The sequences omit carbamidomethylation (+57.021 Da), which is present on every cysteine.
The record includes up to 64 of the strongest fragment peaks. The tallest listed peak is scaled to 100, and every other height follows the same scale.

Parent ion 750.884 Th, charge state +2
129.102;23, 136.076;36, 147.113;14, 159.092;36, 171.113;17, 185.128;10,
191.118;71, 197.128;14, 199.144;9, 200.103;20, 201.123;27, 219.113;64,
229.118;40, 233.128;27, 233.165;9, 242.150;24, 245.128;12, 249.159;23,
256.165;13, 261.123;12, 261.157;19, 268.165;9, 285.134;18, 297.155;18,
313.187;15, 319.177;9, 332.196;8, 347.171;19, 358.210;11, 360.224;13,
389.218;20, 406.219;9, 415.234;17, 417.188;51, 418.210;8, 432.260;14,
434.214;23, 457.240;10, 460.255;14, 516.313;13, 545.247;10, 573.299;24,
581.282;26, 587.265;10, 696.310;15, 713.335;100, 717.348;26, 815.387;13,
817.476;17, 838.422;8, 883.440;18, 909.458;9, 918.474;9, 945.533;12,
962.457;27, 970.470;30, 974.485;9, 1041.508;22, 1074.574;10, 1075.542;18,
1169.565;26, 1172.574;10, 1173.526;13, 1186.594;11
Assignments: y3 +HFN (417.188); y4 +Q (545.247); y6 +PA (713.335); y8 +GL (883.440); y9 +S (970.470); y10 +A (1041.508); y12 +GA (1169.565); b2 +AF (219.113); b3 +I (332.196); b4 +G (389.218); b5 +A (460.255); y6-NH3 (696.310); a2 (191.118); a5 (432.260); int(GAA) (200.103); int(IGA) (242.150); int(GLP) (268.165); int(PAQ) (297.155); int(IGAA) (313.187); int(PAQH) (434.214); int(PAQHF) (581.282)
Best hit: AFIGAASGLPAQHFN
Est. probability: 99%
Intensity explained: 46% | Neutral mass: 1499.753 Da | Order not fixed by the main ion series: A1-F2, G8-L9, P10-A11, H13-N15

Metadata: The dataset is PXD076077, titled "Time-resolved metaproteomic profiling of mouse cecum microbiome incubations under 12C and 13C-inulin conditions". Mouse cecal microbial communities were incubated anaerobically in diluted medium with inulin, either unlabeled or uniformly 13C-labeled, to trace substrate assimilation into proteins by proteomic stable isotope probing. Samples were taken over a 24-hour time course (0–24 h) with biological replicates and analysed by label-free metaproteomics. enzyme=trypsin. Run on Orbitrap Fusion, fragmented with HCD.